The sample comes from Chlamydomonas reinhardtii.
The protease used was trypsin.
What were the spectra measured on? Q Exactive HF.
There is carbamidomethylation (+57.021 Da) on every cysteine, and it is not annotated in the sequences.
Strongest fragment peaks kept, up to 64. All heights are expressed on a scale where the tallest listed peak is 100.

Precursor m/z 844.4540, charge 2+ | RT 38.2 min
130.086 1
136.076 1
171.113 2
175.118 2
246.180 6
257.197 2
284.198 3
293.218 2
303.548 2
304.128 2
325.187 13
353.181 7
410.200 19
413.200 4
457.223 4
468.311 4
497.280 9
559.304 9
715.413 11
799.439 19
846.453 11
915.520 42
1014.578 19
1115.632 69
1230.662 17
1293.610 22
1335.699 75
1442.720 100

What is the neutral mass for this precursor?
The value is 1686.893 Da, the product of (m/z − 1.00728) and 2.

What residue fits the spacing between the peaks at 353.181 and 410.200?
The gap amounts to 57.019; the matching residue is glycine (G) at residue mass 57.021.

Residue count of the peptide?
Residues: 16.

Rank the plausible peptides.
[Gln->pyro-Glu]-QAAVGYTVSIRPTDVK - 0.99

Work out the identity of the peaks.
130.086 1 y1-17
136.076 1 imm(Y)
171.113 2 AV internal
175.118 2 ?
246.180 6 y2
257.197 2 ?
284.198 3 ?
293.218 2 ?
303.548 2 ?
304.128 2 ?
325.187 13 a4
353.181 7 b4
410.200 19 b5
413.200 4 PTDV internal
457.223 4 ?
468.311 4 ?
497.280 9 ?
559.304 9 y5
715.413 11 y6
799.439 19 ?
846.453 11 ?
915.520 42 y8
1014.578 19 y9
1115.632 69 y10
1230.662 17 ?
1293.610 22 ?
1335.699 75 ?
1442.720 100 b14

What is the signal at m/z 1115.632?
What appears at m/z 1115.632 is y10, namely the last 10 residues (TVSIRPTDVK), charge 1+.

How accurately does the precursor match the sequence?
Expected m/z 844.4543; deviation -0.4 ppm.

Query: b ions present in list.
b4, b5 and b14.

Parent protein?
Pherophorin domain-containing protein (CHLRE_02g094450v5, A0A2K3E1H8), residues 708 to 723.